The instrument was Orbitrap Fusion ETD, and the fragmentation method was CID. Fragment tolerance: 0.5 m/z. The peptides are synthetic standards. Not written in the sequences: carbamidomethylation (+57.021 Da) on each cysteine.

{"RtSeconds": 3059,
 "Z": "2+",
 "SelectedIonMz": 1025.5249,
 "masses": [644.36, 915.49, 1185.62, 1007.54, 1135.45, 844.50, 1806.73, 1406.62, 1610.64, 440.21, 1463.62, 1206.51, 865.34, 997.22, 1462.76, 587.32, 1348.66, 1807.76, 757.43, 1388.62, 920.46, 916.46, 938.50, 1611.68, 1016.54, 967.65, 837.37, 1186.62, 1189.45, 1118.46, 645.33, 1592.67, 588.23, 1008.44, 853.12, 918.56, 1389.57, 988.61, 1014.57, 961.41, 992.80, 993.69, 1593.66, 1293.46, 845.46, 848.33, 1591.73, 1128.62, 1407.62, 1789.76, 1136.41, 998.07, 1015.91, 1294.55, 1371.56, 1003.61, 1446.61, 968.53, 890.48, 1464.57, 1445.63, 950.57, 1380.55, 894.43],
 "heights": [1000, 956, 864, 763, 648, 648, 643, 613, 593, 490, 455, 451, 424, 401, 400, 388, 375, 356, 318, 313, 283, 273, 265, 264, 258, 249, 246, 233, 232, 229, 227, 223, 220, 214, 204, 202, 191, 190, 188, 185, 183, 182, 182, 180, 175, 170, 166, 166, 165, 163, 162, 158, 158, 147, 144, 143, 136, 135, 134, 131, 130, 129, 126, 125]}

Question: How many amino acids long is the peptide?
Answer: A total of 19 residues.

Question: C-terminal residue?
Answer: K (lysine).

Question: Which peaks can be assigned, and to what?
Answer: 440.21: y4, 587.32: y5 +F, 644.36: y6 +G, 757.43: y7 +L, 844.50: y8 +S, 915.49: y9 +A, 1014.57: y10 +V, 1128.62: y11 +N, 1185.62: y12 +G, 1348.66: y13 +Y, 1462.76: y14 +N, 1591.73: y15 +E, 853.12: y16^2 +L, 918.56: y17^2 +M, 588.23: b5, 865.34: b7 +NY, 1135.45: b10 +GNV, 1206.51: b11 +A, 1293.46: b12 +S, 1406.62: b13 +L, 1463.62: b14 +G, 1610.64: b15 +F, 1806.73: b17 +PV, 848.33: b7-17, 1118.46: b10-17, 1189.45: b11-17, 1388.62: b13-18, 1445.63: b14-18, 1446.61: b14-17, 1592.67: b15-18, 1789.76: b17-17, 837.37: a7, 894.43: a8, 1016.54: parent-18^2, 645.33: y6+i, 845.46: y8+i, 916.46: y9+i, 1136.41: b10+i, 1186.62: y12+i, 1294.55: b12+i, 1407.62: b13+i, 1464.57: b14+i, 1611.68: b15+i, 1807.76: b17+i

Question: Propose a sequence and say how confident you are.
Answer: DVMLENYGNVASLGFPVPK [99%]

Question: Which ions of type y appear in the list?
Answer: y4, y5, y6, y7, y8, y9, y10, y11, y12, y13, y14, y15, y16 and y17.

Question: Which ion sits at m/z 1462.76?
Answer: The peak at m/z 1462.76 belongs to y14, i.e. the last 14 residues (NYGNVASLGFPVPK), charge 1+.

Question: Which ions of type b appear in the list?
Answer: b5, b7, b10, b11, b12, b13, b14, b15 and b17.